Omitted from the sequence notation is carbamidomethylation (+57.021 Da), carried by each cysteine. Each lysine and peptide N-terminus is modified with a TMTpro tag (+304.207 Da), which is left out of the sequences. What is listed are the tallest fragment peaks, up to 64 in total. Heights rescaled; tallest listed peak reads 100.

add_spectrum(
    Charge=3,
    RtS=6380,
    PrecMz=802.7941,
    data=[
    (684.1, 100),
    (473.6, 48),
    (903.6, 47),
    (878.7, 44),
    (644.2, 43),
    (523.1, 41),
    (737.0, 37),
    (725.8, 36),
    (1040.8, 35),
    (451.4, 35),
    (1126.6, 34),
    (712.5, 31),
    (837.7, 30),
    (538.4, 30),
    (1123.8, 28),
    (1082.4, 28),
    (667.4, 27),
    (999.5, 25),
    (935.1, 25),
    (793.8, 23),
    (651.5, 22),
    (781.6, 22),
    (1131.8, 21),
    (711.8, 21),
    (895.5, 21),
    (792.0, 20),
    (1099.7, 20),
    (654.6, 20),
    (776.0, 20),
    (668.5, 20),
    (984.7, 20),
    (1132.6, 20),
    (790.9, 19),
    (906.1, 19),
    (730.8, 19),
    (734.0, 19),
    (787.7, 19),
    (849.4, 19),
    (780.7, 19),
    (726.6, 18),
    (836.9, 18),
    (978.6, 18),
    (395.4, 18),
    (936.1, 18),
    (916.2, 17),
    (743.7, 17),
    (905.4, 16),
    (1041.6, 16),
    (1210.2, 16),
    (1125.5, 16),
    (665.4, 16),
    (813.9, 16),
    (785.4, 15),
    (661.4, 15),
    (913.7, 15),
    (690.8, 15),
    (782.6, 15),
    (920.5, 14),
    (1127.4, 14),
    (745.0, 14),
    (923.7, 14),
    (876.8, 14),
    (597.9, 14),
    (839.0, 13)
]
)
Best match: VTIVADHPGIDFGELSK
Estimated probability: 99%
Chemical formula: C97[13C]14H178N22[15N]4O32 | Backbone bonds with an ion: 9 of 16 | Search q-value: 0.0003 | Source protein: HMG domain-containing protein 4 (HMGXB4, Q9UGU5) | Location: 423-439 | Protein's organism: Homo sapiens | Observed mass: 2405.360 Da | Stretches of unproven order: V1-D6, P8-I10
Fragment matches:
y1 451.4
y2 538.4
b9²⁺ or y8-H2O²⁺ 597.9
y3 651.5
b10²⁺ 654.6
y10²⁺ 684.1
y4 780.7
y5 837.7
b14²⁺ 878.7
b6 903.6
b15²⁺ 935.1
b16²⁺ 978.6
y6 984.7
b7 1040.8
b7+i 1041.6
y7 1099.7

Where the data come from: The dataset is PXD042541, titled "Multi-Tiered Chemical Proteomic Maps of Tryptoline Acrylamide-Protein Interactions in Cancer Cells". The sample was obtained from Homo sapiens. Sample conditions: strain: Ramos; material: cells. Enzymatic digestion was performed using trypsin. Ions fragmented via CID. Fragment tolerance: 0.5 m/z.